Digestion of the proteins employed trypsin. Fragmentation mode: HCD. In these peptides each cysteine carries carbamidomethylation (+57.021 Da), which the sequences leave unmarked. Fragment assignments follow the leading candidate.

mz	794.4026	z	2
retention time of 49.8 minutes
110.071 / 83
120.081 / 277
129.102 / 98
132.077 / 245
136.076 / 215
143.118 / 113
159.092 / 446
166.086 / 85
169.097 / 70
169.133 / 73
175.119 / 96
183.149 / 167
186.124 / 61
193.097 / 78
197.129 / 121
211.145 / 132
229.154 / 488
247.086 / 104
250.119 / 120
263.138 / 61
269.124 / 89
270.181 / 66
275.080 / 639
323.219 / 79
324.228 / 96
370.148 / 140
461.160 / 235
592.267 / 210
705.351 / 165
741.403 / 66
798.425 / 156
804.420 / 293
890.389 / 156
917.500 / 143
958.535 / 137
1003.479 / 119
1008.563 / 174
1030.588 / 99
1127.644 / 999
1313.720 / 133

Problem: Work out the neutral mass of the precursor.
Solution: With 1.00728 as the proton mass, (m/z − 1.00728) × 2 = 1586.791 Da.

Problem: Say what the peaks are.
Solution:
y1 +R 175.119
y6 592.267
y7 +I 705.351
y8 +V 804.420
y9 +I 917.500
y10 +L 1030.588
y11 +P 1127.644
y12 +W 1313.720
b2 +NC 275.080
b3 +W 461.160
a2 247.086
int PL-CO 183.149
int PL 211.145
int VIG 270.181
int PLI 324.228
imm W 159.092

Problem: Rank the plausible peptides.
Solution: NCWPLIVIGGSSER
Estimated probability: 99%

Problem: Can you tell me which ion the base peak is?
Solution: The ion y11 gives the peak at m/z 1127.644; it corresponds to the last 11 residues (PLIVIGGSSER), charge 1+.